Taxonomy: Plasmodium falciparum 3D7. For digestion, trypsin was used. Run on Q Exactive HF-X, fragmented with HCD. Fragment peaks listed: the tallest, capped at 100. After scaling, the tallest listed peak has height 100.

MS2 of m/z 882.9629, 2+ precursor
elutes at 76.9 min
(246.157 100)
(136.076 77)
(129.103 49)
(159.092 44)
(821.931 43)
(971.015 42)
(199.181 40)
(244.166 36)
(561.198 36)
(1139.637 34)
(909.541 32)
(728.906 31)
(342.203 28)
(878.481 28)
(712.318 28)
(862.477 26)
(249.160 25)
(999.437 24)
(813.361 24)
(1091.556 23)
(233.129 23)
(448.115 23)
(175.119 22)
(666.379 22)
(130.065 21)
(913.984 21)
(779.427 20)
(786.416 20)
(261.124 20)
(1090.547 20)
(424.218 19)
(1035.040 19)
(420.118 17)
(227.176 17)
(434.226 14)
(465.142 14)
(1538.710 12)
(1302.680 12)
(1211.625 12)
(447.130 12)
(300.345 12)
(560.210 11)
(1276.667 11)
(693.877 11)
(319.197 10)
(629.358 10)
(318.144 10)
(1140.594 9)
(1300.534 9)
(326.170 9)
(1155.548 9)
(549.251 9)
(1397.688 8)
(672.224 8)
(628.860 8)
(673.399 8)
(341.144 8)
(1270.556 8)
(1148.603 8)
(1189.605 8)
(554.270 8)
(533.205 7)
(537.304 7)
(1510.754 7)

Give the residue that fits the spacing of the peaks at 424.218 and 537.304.
Observed difference: 113.086. Matching residue: leucine or isoleucine (L/I). Residue mass: 113.084.

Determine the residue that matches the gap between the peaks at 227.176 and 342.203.
The gap is 115.027, which matches aspartate (D), residue mass 115.027.

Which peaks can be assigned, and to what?
ion	m/z
y3 +NYK	424.22
y4 +I	537.30
y7 +PDL	862.48
y9 +NN	1090.55
y10 +V	1189.61
y11 +S	1276.67
b2 +II	227.18
b3 +D	342.20
y1-H2O	129.10
a2	199.18
imm(Y)	136.08
y9 isotope	1091.56

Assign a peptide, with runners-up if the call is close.
IIDFSVNNPDLINYK (99%)

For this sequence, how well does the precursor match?
The m/z should be 882.9620 in theory, so the error is +1.0 ppm.

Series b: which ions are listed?
b2 and b3.

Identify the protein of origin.
Serine/threonine protein phosphatase UIS2, putative (PF3D7_1464600, Q8IKJ1), residues 1073 to 1087.